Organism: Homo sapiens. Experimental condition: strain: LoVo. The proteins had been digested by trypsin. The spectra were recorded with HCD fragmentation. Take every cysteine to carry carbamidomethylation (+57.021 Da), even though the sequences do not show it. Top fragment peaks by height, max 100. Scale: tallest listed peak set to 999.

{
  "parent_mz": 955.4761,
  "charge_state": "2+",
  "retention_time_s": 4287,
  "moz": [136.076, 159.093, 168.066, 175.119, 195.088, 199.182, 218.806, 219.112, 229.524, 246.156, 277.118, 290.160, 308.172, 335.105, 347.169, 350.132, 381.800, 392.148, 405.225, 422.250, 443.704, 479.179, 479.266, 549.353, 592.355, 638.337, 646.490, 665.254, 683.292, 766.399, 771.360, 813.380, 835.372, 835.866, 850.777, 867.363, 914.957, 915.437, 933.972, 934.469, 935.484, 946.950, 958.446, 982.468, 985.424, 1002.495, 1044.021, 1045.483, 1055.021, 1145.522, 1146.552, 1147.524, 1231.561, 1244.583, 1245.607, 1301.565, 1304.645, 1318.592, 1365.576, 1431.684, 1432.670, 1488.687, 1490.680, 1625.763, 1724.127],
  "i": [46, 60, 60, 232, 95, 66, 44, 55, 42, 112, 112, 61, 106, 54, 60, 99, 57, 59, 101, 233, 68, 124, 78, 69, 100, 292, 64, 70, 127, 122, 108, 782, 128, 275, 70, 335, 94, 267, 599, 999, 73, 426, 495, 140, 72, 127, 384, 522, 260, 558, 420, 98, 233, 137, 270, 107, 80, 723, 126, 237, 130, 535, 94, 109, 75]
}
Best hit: [Carbamyl]-LKHGISWSPEEVEEAR [near certain, 99%]
PTMs: carbamylation on the N-terminus
Calculated mass: 1908.9330 Da
Share of listed intensity explained: 41%
Protein: Zinc fingers and homeoboxes protein 2 (ZHX2, Q9Y6X8)
Neutral mass: 1908.938 Da
Peak annotations: 159.093 -> imm(W) | 175.119 -> y1 | 246.156 -> y2 | 308.172 -> internal HGI | 405.225 -> b3-NH3 | 422.250 -> b3 | 479.266 -> b4 | 592.355 -> b5 | 813.380 -> y14²⁺ | 935.484 -> b8-NH3 | 946.950 -> prec-NH3²⁺ | 958.446 -> y8 | 1045.483 -> y9 | 1231.561 -> y10 | 1301.565 -> y11-NH3 | 1318.592 -> y11 | 1431.684 -> y12 | 1488.687 -> y13 | 1625.763 -> y14